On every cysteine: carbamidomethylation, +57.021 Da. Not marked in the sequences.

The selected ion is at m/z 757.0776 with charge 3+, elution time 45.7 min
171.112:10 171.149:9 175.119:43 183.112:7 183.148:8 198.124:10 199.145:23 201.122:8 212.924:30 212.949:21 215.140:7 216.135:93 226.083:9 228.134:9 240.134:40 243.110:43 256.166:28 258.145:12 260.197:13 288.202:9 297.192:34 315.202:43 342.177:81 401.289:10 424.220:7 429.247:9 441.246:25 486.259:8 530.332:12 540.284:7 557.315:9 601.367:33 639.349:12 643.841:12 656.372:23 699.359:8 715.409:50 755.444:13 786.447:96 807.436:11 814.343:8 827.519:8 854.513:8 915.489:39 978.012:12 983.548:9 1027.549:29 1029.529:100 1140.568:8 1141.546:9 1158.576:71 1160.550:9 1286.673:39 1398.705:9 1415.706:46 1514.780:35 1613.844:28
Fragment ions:
- y1+ +R, 175.119
- y2+ +L, 288.202
- y3+ +L, 401.289
- y4+ +E, 530.332
- y5+ +A, 601.367
- y6+ +N, 715.409
- y7+ +A, 786.447
- y8+ +E, 915.489
- y9+ +N, 1029.529
- y10+ +E, 1158.576
- y11+ +K, 1286.673
- y11++, 643.841
- y12+ +E, 1415.706
- y13+ +V, 1514.780
- y14+ +V, 1613.844
- y14++, 807.436
- y17++ +NQV, 978.012
- y18++ +V, 1027.549
- b2+ +SK, 216.135
- b3+ +V, 315.202
- b4+ +N, 429.247
- b6+ +QV, 656.372
- b7+ +V, 755.444
- b8+ +V, 854.513
- b9+ +E, 983.548
- y10-H2O+, 1140.568
- y10-NH3+, 1141.546
- y12-NH3+, 1398.705
- y12-H2O++, 699.359
- b2-H2O+, 198.124
- b3-H2O+, 297.192
- b5-NH3+, 540.284
- b6-NH3+, 639.349
- internal-VV-CO, 171.149
- internal-VV, 199.145
- internal-QV, 228.134
- internal-EK-H2O, 240.134
- internal-NQ, 243.110
- internal-EK, 258.145
- internal-VNQ, 342.177
- internal-VNQV, 441.246
- internal-VEKE, 486.259
Candidate: SKVNQVVVEKENEANAELLR
Estimated probability: 0.99
Modified residues: none; Elemental formula: C96H165N29O34; Precursor mass error: +1.6 ppm; Matched intensity: 87%; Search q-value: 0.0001; Protein's organism: Dreissena polymorpha

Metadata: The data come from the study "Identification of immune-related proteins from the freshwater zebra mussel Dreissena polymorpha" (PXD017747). The sample was obtained from Dreissena polymorpha. Digestion enzyme: trypsin. Recorded on Q Exactive HF.